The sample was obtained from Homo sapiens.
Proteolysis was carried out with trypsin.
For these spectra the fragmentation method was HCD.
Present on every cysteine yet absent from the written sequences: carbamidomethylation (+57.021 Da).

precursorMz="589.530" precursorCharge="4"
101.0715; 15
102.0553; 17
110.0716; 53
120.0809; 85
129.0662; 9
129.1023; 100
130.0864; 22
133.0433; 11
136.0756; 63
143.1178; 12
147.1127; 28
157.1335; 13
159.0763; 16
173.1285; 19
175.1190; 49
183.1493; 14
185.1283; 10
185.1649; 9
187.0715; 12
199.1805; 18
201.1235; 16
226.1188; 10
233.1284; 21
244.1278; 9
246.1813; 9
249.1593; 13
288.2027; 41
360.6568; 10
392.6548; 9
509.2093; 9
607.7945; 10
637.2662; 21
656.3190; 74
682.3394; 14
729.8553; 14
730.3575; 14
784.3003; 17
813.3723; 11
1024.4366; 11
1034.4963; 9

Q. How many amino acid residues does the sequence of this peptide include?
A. The peptide is 19 residues long.

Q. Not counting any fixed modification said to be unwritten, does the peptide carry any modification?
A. Yes, this peptide carries oxidation on M7.

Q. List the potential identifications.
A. DAHGQQM(ox)IFPYYGREEELR
Confidence: 90%

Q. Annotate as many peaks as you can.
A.
120.0809  Imm-F
656.3190  y10++
136.0756  Imm-Y
110.0716  Imm-H
175.1190  y1+
288.2027  y2+
637.2662  b6+
784.3003  b7+
102.0553  Imm-E
159.0763  a2+
101.0715  Imm-Q
730.3575  y11++ isotope
729.8553  y11++
187.0715  b2+
607.7945  y9++
509.2093  b5+
392.6548  b7++
1034.4963  y8-NH3+

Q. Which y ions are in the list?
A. y1, y2, y9, y10 and y11.